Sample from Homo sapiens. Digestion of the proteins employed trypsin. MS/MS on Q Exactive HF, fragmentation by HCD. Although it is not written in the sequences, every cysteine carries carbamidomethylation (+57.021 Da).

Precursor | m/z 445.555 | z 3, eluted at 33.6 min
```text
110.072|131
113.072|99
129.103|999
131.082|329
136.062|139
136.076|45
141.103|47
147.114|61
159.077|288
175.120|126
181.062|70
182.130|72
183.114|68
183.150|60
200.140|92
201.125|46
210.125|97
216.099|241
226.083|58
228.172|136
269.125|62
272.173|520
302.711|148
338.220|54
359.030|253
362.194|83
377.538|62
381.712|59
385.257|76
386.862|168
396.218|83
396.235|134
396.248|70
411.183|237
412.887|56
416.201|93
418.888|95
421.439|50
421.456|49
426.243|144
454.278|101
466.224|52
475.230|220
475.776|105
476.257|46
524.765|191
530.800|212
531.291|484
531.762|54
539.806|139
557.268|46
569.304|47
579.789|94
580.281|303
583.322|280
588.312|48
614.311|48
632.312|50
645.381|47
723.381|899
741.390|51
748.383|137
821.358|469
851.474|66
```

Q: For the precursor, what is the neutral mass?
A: (m/z − 1.00728) × 3 = 1333.643 Da.

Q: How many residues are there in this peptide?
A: Residue count: 12.

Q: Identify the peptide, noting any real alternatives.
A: ASQVKPGDS(ph)LPR (near certain)

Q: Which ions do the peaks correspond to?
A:
131.082	a2
159.077	b2
175.120	y1
216.099	internal-SQ
228.172	internal-VK
269.125	b3-18
272.173	y2
362.194	y7-98(2+)
385.257	y3
411.183	y7(2+)
426.243	y8-98(2+)
454.278	y4-98
466.224	y8-18(2+)
475.230	y8(2+)
475.776	y9-98(2+)
524.765	y9(2+)
539.806	y10-98(2+)
569.304	y5-98
579.789	y10-18(2+)
580.281	y10-17(2+)
583.322	y11-98(2+)
632.312	y11(2+)
723.381	y7-98
821.358	y7
851.474	y8-98

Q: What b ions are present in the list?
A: b2.

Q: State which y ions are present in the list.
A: y1, y2, y3, y7, y8, y9 and y11.

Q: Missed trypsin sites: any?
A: The peptide contains none.